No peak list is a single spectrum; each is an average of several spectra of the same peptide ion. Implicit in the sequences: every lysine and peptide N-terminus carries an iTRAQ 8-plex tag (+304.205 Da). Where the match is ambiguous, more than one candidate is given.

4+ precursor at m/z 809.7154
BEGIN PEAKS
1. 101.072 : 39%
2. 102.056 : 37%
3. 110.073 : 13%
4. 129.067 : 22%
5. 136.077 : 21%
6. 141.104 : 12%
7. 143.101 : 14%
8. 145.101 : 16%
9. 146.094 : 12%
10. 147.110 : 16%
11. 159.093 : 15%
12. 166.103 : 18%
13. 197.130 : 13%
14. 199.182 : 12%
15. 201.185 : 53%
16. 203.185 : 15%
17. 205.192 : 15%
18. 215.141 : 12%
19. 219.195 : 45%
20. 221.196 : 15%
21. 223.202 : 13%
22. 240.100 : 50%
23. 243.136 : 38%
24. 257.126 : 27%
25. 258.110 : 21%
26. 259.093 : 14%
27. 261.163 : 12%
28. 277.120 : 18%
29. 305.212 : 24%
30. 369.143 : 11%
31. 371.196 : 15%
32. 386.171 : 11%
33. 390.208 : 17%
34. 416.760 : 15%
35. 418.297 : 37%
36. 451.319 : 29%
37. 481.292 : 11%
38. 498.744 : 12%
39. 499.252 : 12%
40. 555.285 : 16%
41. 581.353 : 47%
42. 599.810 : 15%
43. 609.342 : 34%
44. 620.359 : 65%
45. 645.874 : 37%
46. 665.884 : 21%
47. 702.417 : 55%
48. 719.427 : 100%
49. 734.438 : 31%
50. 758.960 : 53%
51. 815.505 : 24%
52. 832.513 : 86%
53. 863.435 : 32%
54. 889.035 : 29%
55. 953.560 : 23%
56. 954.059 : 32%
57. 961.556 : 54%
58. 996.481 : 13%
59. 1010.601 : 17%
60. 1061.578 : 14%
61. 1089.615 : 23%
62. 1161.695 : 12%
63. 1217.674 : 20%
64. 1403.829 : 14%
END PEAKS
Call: LSDVIEQQLEFLILEGTLRPGEK
P(correct): 99%
Mods: only the fixed ones | Calculated mass: 3234.8325 Da | Bonds covered: 16 of 22 | Protein's organism: Escherichia coli | Order not fixed by the main ion series: S2-D3, G16-R19, P20-E22
What each peak is: Imm-Q = 101.07 | Imm-E = 102.06 | internal TL-H2O = 197.13 | internal TL = 215.14 | internal EQ-H2O = 240.10 | internal IE = 243.14 | internal QQ = 257.13 | internal EQ = 258.11 | internal FL = 261.16 | internal EF = 277.12 | intact tag = 305.21 | internal IEQ = 371.20 | internal EQQ = 386.17 | internal LEF = 390.21 | b1 = 418.30 | y1 = 451.32 | internal IEQQ = 499.25 | y8++ = 581.35 | b3 = 620.36 | y9++ = 645.87 | y10++ = 702.42 | b4 = 719.43 | y4 = 734.44 | y11++ = 758.96 | y12++ = 815.51 | b5 = 832.51 | y13++ = 889.04 | y14++ = 953.56 | y14++ isotope = 954.06 | b6 = 961.56 | b7 = 1089.62 | y8 = 1161.70 | b8 = 1217.67 | y10 = 1403.83

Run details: The sample material stems from Escherichia coli. MS/MS fragmentation: HCD.